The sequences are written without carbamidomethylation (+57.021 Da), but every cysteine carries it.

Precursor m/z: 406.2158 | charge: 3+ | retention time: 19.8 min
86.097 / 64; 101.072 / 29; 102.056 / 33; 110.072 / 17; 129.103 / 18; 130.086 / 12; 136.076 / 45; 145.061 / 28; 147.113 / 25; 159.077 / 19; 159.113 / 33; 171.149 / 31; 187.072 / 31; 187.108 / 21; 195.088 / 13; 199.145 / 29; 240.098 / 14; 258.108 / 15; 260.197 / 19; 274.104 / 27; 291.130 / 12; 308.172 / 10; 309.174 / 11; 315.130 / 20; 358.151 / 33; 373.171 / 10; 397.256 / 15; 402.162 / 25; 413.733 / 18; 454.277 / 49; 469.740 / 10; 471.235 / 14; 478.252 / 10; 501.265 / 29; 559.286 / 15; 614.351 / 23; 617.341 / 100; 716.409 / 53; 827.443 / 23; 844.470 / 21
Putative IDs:
1) VSGEQVYGHLK: 0.99
Chemical formula: C54H85N15O17; Calculated monoisotopic mass: 1215.6248 Da; Error: +0.6 ppm; Explained intensity: 85%; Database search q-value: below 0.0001; Protein's organism: Photorhabdus laumondii; Observed mass: 1215.626 Da; Stretches of unproven order: G3-E4
Peaks accounted for: 617.34 (y5), 86.10 (imm L/I), 716.41 (y6), 454.28 (y4), 136.08 (imm Y), 159.11 (a2), 102.06 (imm E), 358.15 (internal YGH), 187.07 (internal GE), 101.07 (imm Q), 145.06 (internal SG), 274.10 (internal SGE), 402.16 (internal SGEQ), 147.11 (y1), 827.44 (y7-NH3), 844.47 (y7), 187.11 (b2), 315.13 (internal GEQ), 260.20 (y2), 159.08 (internal GE-CO), 129.10 (y1-H2O), 110.07 (imm H), 258.11 (internal EQ), 397.26 (y3), 559.29 (y10²⁺), 240.10 (internal EQ-H2O), 471.24 (internal YGHL), 195.09 (internal GH), 130.09 (y1-NH3), 309.17 (y5²⁺), 478.25 (y8-H2O²⁺), 373.17 (b4), 308.17 (internal GHL)

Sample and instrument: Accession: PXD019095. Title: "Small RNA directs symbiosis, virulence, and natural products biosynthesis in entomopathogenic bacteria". Sample organism: Photorhabdus laumondii. The protein sample was treated with trypsin for digestion. Data were collected on Q Exactive.